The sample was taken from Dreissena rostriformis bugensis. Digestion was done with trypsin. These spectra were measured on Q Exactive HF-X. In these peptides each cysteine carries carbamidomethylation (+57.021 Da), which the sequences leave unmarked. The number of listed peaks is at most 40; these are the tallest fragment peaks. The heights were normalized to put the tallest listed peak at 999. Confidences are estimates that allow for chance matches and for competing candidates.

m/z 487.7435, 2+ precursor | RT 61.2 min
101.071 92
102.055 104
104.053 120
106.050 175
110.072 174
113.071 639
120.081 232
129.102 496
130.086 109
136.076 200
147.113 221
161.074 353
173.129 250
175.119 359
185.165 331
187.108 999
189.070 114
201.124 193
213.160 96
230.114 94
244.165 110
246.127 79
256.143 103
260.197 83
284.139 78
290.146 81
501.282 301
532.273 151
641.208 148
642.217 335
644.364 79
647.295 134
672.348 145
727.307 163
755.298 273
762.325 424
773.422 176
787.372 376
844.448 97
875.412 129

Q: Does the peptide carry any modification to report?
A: No modifications to list.

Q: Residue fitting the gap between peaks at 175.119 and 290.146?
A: Gap: 115.027 | Match: aspartate (D) | Residue mass: 115.027

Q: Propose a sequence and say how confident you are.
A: VLDDLEDR
P(correct): 99%
Lower-ranked matches: -

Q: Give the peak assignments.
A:
102.055  immonium E
175.119  y1
185.165  a2
213.160  b2
290.146  y2
532.273  y4
647.295  y5
762.325  y6
875.412  y7

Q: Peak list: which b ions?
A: b2.